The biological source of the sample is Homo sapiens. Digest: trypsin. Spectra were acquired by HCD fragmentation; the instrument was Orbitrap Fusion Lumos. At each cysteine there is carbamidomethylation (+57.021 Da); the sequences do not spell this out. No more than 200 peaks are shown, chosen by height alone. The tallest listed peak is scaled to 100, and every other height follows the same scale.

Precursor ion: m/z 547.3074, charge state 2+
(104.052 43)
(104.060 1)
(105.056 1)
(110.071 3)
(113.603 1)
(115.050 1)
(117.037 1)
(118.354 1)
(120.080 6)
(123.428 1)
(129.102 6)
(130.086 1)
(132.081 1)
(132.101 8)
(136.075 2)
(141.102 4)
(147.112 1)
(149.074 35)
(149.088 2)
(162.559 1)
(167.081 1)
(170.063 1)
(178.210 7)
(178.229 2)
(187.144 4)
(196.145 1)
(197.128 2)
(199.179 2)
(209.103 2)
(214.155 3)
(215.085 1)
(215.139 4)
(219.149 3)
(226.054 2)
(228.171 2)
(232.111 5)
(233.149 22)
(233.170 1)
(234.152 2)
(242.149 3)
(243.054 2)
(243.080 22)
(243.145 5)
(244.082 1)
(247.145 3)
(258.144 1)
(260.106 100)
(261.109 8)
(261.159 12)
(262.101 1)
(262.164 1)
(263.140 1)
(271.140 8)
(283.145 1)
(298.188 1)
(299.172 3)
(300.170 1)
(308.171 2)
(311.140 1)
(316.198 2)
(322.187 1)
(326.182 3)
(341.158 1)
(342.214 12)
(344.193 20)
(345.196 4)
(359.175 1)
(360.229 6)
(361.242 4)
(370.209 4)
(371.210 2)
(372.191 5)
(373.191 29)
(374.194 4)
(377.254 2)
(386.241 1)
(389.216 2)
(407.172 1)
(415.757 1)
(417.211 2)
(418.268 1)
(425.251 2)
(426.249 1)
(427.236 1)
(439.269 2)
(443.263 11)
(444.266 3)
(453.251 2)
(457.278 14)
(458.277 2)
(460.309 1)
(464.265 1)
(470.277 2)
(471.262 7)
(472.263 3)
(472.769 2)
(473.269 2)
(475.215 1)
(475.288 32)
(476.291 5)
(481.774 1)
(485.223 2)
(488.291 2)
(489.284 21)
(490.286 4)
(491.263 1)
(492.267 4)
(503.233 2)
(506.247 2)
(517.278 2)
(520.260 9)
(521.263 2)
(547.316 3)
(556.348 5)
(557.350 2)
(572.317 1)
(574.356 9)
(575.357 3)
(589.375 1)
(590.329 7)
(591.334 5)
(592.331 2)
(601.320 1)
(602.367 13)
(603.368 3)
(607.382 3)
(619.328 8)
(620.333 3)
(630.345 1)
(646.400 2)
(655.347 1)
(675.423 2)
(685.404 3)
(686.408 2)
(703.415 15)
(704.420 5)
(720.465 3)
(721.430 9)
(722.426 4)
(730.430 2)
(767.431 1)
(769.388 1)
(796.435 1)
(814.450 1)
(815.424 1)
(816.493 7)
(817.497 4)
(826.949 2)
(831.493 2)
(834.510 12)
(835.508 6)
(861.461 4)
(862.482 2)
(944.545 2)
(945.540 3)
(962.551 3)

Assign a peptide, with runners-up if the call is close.
#1 MQIFVK(gg)TL | 99%

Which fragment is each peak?
104.05 immonium M; 105.06 immonium M 13C; 120.08 immonium F; 132.10 y1+; 214.16 internal-QI-CO; 215.14 y2-H2O+; 219.15 internal-FV-CO; 232.11 a2+; 233.15 y2+; 234.15 y2+ 13C; 242.15 internal-QI; 243.08 b2-NH3+; 244.08 b2-NH3+ 13C; 247.15 internal-FV; 260.11 b2+; 261.11 b2+ 13C; 261.16 internal-IF; 262.16 internal-IF 13C; 316.20 internal-K(gg)T-CO; 326.18 internal-K(gg)T-H2O; 342.21 internal-VK(gg); 344.19 internal-K(gg)T; 345.20 internal-K(gg)T 13C; 360.23 internal-IFV; 373.19 b3+; 374.19 b3+ 13C; 389.22 internal-QIF; 425.25 internal-VK(gg)T-H2O; 443.26 internal-VK(gg)T; 444.27 internal-VK(gg)T 13C; 457.28 y3-H2O+; 458.28 y3-H2O+ 13C; 475.29 y3+; 476.29 y3+ 13C; 489.28 internal-FVK(gg); 490.29 internal-FVK(gg) 13C; 492.27 a4+; 503.23 b4-NH3+; 520.26 b4+; 521.26 b4+ 13C; 556.35 y4-H2O+; 557.35 y4-H2O+ 13C; 574.36 y4+; 575.36 y4+ 13C; 590.33 internal-FVK(gg)T; 591.33 a5+; 601.32 b5-H2O+; 602.37 internal-IFVK(gg); 603.37 internal-IFVK(gg) 13C; 619.33 b5+; 620.33 b5+ 13C; 703.42 y5-H2O+; 704.42 y5-H2O+ 13C; 721.43 y5+; 816.49 y6-H2O+; 817.50 y6-H2O+ 13C; 834.51 y6+; 835.51 y6+ 13C; 861.46 b6+; 945.54 y7-NH3+